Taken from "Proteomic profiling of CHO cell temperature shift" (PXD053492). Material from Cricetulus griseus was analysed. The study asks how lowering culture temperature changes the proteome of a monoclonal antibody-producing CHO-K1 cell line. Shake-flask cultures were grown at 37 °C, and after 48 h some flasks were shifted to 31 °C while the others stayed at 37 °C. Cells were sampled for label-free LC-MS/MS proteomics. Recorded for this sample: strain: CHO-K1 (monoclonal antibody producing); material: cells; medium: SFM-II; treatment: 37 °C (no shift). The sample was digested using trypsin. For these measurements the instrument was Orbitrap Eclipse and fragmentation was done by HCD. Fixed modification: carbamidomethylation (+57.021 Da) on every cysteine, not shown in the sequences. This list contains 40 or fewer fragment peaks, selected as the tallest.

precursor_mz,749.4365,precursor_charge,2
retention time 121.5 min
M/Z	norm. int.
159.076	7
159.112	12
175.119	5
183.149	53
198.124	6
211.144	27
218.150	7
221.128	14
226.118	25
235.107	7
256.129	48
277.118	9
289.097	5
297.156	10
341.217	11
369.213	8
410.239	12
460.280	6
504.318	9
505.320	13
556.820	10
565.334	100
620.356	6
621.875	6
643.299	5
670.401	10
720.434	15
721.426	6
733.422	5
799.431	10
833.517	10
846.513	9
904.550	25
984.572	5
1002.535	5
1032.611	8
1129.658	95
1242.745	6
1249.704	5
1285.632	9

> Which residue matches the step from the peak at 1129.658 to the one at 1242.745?
Gap: 113.087 | Match: leucine or isoleucine (L/I) | Residue mass: 113.084

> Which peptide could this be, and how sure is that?
SAPLPQAIFLELAK
Estimated probability: 99%

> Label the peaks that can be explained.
{"y10++": 565.33, "y10": 1129.66, "internal-PL-CO": 183.15, "b3": 256.13, "internal-PL": 211.14, "y8": 904.55, "internal-PQ": 226.12, "y6": 720.43, "internal-LPQA": 410.24, "a4": 341.22, "y12++": 670.40, "y10-NH3++": 556.82, "y7": 833.52, "internal-PQA": 297.16, "y9": 1032.61, "b4": 369.21, "b2": 159.08, "y2": 218.15, "internal-PQ-CO": 198.12, "y4": 460.28, "y11++": 621.88, "y11": 1242.75}

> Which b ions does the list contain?
b2, b3 and b4.

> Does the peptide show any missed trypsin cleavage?
No missed sites.